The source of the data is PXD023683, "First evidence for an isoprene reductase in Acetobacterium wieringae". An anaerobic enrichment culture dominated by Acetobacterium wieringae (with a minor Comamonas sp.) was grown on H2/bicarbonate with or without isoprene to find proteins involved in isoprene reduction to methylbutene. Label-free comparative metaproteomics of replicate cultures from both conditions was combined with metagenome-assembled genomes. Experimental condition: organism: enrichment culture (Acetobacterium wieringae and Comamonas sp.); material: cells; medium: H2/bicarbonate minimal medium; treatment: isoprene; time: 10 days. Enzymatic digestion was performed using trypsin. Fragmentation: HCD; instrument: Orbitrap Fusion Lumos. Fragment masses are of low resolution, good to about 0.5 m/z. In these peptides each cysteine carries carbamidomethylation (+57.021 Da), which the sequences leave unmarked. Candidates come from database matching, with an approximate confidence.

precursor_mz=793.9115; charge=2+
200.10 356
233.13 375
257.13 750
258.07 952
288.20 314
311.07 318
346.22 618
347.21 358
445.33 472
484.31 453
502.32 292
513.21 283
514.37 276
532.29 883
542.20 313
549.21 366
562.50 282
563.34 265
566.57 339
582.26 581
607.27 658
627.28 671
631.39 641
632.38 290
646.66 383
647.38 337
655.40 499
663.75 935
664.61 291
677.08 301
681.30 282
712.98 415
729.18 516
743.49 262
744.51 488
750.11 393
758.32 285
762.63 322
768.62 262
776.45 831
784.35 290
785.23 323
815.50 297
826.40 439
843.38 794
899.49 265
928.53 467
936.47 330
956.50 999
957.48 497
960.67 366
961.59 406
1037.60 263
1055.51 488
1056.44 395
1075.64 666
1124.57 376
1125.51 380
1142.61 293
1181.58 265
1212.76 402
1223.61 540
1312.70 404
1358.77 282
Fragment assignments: 346.22 [y3], 445.33 [y4], 532.29 [y5], 631.39 [y6], 744.51 [y7], 960.67 [y9], 1075.64 [y10], 1212.76 [y11], 627.28 [b5], 843.38 [b7], 956.50 [b8], 1055.51 [b9], 1142.61 [b10], 1312.70 [b12], 257.13 [y2-H2O], 1037.60 [b9-H2O], 1124.57 [b10-H2O], 1223.61 [b11-H2O], 233.13 [a2], 484.31 [a4], 785.23 [prec-H2O++], 632.38 [y6 M+1], 957.48 [b8 M+1], 1056.44 [b9 M+1]
Top candidate: LFNHDSEIVSVAQK, 99%
Modified residues: none; Formula: C70H111N19O23; Mass error: -1.0 ppm; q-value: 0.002; Termini: one end was not made by the enzyme; Order not shown by the fragments: L1-N3, S6-E7, Q13-K14